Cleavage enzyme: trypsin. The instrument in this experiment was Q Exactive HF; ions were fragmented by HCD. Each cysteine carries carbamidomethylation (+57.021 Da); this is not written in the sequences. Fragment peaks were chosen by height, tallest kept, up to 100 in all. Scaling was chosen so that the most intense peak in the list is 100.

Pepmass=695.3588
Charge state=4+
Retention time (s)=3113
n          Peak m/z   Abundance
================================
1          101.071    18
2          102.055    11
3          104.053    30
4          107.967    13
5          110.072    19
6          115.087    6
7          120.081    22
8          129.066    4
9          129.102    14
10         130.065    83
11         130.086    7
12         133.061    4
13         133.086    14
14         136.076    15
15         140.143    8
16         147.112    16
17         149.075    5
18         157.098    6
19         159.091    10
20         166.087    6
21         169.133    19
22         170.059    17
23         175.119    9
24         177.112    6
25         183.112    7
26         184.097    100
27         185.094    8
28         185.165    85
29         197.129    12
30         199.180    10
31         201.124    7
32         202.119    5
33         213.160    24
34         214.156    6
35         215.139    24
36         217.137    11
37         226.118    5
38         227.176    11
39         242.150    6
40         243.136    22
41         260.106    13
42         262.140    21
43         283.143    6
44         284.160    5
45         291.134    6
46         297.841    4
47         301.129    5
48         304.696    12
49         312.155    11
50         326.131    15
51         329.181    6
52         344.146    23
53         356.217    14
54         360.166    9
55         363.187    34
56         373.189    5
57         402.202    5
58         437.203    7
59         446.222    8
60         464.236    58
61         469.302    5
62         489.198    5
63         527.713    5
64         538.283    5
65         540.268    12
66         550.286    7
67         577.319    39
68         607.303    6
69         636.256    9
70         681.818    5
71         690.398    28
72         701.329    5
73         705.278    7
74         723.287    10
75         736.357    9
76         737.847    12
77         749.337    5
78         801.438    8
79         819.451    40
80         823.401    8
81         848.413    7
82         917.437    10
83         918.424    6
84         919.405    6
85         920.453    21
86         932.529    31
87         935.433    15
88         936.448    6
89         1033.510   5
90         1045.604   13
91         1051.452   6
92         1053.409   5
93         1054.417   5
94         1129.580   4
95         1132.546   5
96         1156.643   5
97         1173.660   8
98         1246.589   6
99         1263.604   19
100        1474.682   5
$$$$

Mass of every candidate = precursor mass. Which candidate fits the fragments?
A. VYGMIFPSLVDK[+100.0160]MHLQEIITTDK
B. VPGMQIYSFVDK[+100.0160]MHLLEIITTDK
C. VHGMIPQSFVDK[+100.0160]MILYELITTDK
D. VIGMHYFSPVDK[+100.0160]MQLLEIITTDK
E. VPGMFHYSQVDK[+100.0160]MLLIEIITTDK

Option D. Match counts for b and y ions: 7 for A, 10 for B, 8 for C, 17 for D and 11 for E.

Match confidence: 0.99
Peak identities: {"185.165": "a(2)", "464.236": "y(4)", "819.451": "y(7)", "577.319": "y(5)", "363.187": "y(3)", "932.529": "y(8)", "104.053": "imm M", "690.398": "y(6)", "213.160": "b(2)", "215.139": "internal IT", "344.146": "internal DK[+100.0160]", "120.081": "imm F", "243.136": "internal LE", "262.140": "y(2)", "169.133": "internal PV-CO", "110.072": "imm H", "101.071": "imm Q", "147.112": "y(1)", "935.433": "b(8)", "136.076": "imm Y", "129.102": "y(1)-H2O", "356.217": "internal LLE", "1045.604": "y(9)", "260.106": "internal MQ", "737.847": "b(12)++", "540.268": "internal PVDK[+100.0160]", "197.129": "internal PV", "312.155": "internal PVD", "102.055": "imm E", "227.176": "internal LL", "199.180": "internal LL-CO", "917.437": "b(8)-H2O", "801.438": "y(7)-H2O", "446.222": "y(4)-H2O", "1173.660": "y(10)", "848.413": "b(7)", "130.086": "y(1)-NH3", "1246.589": "b(11)", "214.156": "internal QL-CO", "242.150": "internal QL", "284.160": "internal SPV", "373.189": "internal MQL", "1474.682": "b(12)", "538.283": "b(5)", "1156.643": "y(10)-NH3", "469.302": "internal LLEI", "301.129": "internal HY"}